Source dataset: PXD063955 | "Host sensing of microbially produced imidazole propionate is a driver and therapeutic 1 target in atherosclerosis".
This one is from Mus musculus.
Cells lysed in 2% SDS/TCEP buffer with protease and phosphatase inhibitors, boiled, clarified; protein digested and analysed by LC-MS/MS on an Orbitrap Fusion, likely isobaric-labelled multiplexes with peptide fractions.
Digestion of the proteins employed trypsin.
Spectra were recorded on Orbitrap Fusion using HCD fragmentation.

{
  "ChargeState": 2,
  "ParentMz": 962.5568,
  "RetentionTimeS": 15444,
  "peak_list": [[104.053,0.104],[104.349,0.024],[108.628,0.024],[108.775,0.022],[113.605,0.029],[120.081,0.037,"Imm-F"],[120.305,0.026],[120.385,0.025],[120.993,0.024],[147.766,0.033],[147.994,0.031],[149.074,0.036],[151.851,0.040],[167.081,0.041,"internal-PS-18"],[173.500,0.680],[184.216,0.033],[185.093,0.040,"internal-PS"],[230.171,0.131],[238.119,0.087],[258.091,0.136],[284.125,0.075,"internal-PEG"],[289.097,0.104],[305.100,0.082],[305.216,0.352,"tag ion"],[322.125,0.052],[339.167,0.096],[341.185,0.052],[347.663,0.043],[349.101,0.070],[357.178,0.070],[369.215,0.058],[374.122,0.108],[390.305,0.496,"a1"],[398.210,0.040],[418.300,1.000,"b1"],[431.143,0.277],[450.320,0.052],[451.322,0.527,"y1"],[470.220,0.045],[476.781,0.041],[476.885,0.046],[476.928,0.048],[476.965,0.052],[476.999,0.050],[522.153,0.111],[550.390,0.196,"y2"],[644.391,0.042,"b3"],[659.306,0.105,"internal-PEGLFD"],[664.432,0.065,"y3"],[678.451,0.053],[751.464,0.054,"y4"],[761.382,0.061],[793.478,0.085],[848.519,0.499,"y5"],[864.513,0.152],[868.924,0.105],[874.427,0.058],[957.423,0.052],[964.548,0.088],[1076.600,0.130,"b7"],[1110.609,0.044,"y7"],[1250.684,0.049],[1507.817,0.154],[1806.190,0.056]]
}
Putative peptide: (tmtpro)-IPEGLFDPSNVK(tmtpro), confident, 99%
Mods: a TMTpro tag on the N-terminus and a TMTpro tag on K12
Molecular formula: C76[13C]14H144N16[15N]4O25
Precursor error: +1.4 ppm
Bond coverage: 8 of 11
Measured neutral mass: 1923.099 Da
Order not fixed by the main ion series: P2-E3, G4-L5, F6-D7